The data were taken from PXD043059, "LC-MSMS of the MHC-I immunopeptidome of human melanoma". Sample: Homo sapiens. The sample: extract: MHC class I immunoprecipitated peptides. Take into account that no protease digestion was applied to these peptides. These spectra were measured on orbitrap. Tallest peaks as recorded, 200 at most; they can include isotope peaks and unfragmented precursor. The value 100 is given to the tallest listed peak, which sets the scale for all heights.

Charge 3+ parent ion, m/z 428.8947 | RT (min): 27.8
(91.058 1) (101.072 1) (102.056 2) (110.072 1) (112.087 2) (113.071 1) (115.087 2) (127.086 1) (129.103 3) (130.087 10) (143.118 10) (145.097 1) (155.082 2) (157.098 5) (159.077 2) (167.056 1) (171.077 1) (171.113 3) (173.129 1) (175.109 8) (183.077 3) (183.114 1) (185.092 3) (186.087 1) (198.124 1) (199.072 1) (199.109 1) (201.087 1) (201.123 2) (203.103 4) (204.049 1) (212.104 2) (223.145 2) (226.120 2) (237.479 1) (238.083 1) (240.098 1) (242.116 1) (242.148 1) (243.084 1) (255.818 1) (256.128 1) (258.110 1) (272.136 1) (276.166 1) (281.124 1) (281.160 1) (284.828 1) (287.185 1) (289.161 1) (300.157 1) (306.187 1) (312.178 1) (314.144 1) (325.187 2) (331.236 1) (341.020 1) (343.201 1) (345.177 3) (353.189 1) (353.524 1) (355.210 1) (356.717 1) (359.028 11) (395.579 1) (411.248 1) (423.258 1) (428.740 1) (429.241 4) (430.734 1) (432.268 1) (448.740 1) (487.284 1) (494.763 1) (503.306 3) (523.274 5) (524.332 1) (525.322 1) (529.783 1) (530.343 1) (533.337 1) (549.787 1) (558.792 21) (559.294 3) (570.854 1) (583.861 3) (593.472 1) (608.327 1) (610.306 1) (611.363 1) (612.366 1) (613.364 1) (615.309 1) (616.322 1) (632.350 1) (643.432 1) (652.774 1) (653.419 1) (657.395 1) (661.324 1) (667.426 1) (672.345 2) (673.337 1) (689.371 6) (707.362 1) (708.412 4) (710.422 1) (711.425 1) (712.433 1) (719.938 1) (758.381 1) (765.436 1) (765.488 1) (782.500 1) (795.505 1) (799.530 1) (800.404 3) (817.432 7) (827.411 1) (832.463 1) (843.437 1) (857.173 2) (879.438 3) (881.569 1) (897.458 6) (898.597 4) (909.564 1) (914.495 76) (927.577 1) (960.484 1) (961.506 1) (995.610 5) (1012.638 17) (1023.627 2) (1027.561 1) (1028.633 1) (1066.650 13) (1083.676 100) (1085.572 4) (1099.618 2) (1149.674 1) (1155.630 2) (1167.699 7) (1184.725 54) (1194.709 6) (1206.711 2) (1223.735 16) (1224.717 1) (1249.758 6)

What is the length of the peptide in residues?
The peptide has 12 residues.

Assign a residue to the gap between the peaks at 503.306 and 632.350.
The two peaks differ by 129.044; this matches glutamate (E), residue mass 129.043.

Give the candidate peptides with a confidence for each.
EAGLPQGEARTR (prob. 99%)

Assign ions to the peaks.
| m/z | ion |
|---|---|
| 276.166 | y2 |
| 432.268 | y3 |
| 503.306 | y4 |
| 632.350 | y5 |
| 689.371 | y6 |
| 817.432 | y7 |
| 914.495 | y8 |
| 1027.561 | y9 |
| 1155.630 | y11 |
| 201.087 | b2 |
| 258.110 | b3 |
| 672.345 | y6-NH3 |
| 800.404 | y7-NH3 |
| 897.458 | y8-NH3 |
| 448.740 | y8-H2O++ |
| 183.077 | b2-H2O |
| 240.098 | b3-H2O |
| 353.189 | b4-H2O |
| 102.056 | a1 |
| 101.072 | immonium Q |
| 112.087 | immonium R-NH3 |

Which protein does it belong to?
RNA-binding protein Raly (RALY, Q9UKM9), residues 265 to 276.

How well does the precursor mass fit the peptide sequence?
Referenced to the computed m/z of 428.8933, the error is +3.2 ppm.

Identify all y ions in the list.
y2, y3, y4, y5, y6, y7, y8, y9 and y11.